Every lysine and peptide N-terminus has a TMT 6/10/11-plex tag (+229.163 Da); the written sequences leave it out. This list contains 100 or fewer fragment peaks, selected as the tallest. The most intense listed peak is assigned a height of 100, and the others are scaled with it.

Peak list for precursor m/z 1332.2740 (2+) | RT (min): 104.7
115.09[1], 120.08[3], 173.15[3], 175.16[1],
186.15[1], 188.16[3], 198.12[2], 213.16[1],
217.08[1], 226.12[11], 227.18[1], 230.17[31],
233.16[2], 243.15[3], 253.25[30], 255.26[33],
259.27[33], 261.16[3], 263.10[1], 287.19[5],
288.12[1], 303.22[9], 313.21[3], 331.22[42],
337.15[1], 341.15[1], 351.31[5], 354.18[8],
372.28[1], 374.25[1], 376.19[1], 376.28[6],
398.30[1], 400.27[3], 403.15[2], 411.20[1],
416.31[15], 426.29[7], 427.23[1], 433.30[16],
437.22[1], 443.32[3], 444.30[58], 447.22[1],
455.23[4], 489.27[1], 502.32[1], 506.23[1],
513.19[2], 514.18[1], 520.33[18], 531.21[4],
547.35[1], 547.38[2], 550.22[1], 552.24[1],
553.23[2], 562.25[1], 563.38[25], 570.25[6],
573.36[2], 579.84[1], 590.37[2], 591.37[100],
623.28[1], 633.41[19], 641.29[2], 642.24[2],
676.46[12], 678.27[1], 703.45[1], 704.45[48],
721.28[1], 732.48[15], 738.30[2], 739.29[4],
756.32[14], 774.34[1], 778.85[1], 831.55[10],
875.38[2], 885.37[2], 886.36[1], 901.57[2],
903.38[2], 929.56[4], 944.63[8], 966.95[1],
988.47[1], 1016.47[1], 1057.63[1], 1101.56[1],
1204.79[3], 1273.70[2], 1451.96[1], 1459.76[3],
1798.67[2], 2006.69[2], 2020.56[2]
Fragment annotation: 376.28 (y1 +K), 433.30 (y2 +G), 520.33 (y3 +S), 633.41 (y4 +L), 732.48 (y5 +V), 831.55 (y6 +V), 944.63 (y7 +L), 1204.79 (y9 +FI), 331.22 (b1 +T), 444.30 (b2 +I), 591.37 (b3 +F), 704.45 (b4 +L), 929.56 (b6 +PQ), 1057.63 (b7 +Q), 1273.70 (b9 +TD), 1459.76 (b11 +AD), 502.32 (y3-H2O), 426.29 (b2-H2O), 573.36 (b3-H2O), 303.22 (a1), 416.31 (a2), 563.38 (a3), 676.46 (a4), 901.57 (a6), 198.12 (internal-PQ-CO), 213.16 (internal-LV), 217.08 (internal-TD), 226.12 (internal-PQ), 227.18 (internal-IL), 233.16 (internal-IF-CO), 261.16 (internal-IF), 263.10 (internal-DF), 288.12 (internal-TDA), 354.18 (internal-PQQ), 374.25 (internal-IFL), 376.19 (internal-DFI), 403.15 (internal-TDAD), 447.22 (internal-ADFI), 455.23 (internal-PQQT), 489.27 (internal-DFIL), 570.25 (internal-PQQTD), 641.29 (internal-PQQTDA), 120.08 (Imm-F), 230.17 (whole tag)
Proposed sequence: TIFLPQQTDADFILVVLSGK
Estimated confidence: high, 99%
Also possible: none close
Modified residues: only the fixed ones
Formula: C119[13C]8H205N25[15N]2O34
Calculated monoisotopic mass: 2662.5351 Da
Mass error: -0.6 ppm
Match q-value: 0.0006
Cleavage: one end was not made by the enzyme

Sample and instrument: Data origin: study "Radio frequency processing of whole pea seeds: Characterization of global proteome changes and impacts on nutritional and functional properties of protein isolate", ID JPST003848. This sample is of Lathyrus oleraceus subsp. oleraceus origin. Proteins were proteolysed with trypsin. Note that the instrument was Q Exactive.